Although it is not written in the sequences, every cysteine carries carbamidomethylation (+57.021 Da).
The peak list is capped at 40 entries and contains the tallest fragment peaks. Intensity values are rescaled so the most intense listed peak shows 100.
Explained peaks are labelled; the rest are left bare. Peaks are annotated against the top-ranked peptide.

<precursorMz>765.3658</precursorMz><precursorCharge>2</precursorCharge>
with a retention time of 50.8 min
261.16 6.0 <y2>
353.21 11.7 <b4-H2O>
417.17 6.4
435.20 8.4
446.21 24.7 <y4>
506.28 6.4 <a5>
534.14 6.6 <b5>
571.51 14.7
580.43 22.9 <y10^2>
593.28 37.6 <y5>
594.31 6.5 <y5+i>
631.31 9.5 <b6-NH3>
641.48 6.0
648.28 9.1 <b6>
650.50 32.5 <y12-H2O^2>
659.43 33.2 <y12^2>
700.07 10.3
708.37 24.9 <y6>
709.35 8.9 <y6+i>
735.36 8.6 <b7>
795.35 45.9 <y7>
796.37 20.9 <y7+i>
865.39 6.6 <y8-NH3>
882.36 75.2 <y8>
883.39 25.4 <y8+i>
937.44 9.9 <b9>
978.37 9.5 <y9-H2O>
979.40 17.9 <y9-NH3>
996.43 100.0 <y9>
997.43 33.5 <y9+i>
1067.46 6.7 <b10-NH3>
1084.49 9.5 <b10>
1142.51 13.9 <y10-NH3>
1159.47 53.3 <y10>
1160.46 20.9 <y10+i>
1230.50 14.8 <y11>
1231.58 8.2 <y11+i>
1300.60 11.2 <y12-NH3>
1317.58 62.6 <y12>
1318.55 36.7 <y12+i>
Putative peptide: LVSAYNSSDFGQNK
Confidence: 0.99
Chemical formula: C66H100N18O24; Monoisotopic mass: 1528.7158 Da; Mass error: +0.8 ppm; Cleavages seen: 10 of 13; Source protein: Lipoprotein B (mhp390, Q600R4); Observed mass: 1528.717 Da; Residues whose order the peaks leave open: L1-V2, G11-Q12, N13-K14

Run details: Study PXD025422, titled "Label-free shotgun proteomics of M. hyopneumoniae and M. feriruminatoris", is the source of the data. The study's record names Mesomycoplasma hyopneumoniae 232 and Mycoplasma feriruminatoris. Sample details: strain: 232; material: cells; medium: Hayflick medium without glucose with 0.5% sodium pyruvate; time: 48 h growth. Cleavage enzyme: trypsin. Instrument = LTQ Orbitrap Velos; fragmentation = CID. Expect fragment mass errors of up to 0.5 m/z.